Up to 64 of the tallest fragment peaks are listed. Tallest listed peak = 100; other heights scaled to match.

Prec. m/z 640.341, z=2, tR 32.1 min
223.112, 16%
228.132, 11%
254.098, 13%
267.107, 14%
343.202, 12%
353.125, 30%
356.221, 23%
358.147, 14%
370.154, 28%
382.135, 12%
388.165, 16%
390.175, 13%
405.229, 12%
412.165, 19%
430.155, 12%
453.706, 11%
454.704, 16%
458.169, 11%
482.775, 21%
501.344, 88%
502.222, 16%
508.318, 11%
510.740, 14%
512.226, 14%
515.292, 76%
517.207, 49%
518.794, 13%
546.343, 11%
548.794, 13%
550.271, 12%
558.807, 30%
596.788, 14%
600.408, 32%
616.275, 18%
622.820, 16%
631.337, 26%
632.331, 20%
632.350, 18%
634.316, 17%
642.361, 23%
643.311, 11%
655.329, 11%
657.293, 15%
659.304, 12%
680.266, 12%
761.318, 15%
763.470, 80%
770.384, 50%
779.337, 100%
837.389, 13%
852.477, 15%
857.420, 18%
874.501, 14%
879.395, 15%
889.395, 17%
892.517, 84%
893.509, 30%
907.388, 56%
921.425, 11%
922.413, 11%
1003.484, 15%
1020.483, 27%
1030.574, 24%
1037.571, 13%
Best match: YSHEYVQLLK, 99%
PTMs: none; Matched intensity: 53%; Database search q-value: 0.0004; Measured neutral mass: 1278.667 Da; Order not fixed by the main ion series: L9-K10
Interpreted peaks:
223.112, 16% (?)
228.132, 11% (?)
254.098, 13% (?)
267.107, 14% (?)
343.202, 12% (?)
353.125, 30% (?)
356.221, 23% (?)
358.147, 14% (?)
370.154, 28% (b(3)-18)
382.135, 12% (?)
388.165, 16% (b(3))
390.175, 13% (b(6)^2)
405.229, 12% (?)
412.165, 19% (?)
430.155, 12% (?)
453.706, 11% (?)
454.704, 16% (?)
458.169, 11% (?)
482.775, 21% (?)
501.344, 88% (y(4))
502.222, 16% (b(8)-17^2)
508.318, 11% (?)
510.740, 14% (b(8)^2)
512.226, 14% (?)
515.292, 76% (y(8)^2)
517.207, 49% (b(4))
518.794, 13% (?)
546.343, 11% (?)
548.794, 13% (?)
550.271, 12% (?)
558.807, 30% (y(9)^2)
596.788, 14% (?)
600.408, 32% (y(5))
616.275, 18% (?)
622.820, 16% (?)
631.337, 26% (p-18^2)
632.331, 20% (?)
632.350, 18% (?)
634.316, 17% (?)
642.361, 23% (?)
643.311, 11% (?)
655.329, 11% (?)
657.293, 15% (?)
659.304, 12% (?)
680.266, 12% (b(5))
761.318, 15% (b(6)-18)
763.470, 80% (y(6))
770.384, 50% (?)
779.337, 100% (b(6))
837.389, 13% (?)
852.477, 15% (?)
857.420, 18% (?)
874.501, 14% (y(7)-18)
879.395, 15% (?)
889.395, 17% (b(7)-18)
892.517, 84% (y(7))
893.509, 30% (?)
907.388, 56% (b(7))
921.425, 11% (?)
922.413, 11% (?)
1003.484, 15% (?)
1020.483, 27% (b(8))
1030.574, 24% (?)
1037.571, 13% (?)

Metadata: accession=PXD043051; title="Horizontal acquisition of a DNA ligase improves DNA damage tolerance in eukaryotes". Material from Adineta vaga was analysed. Sample details: material: whole animal soluble protein extract. Enzymatic digestion was performed using trypsin. Instrument: timsTOF Pro.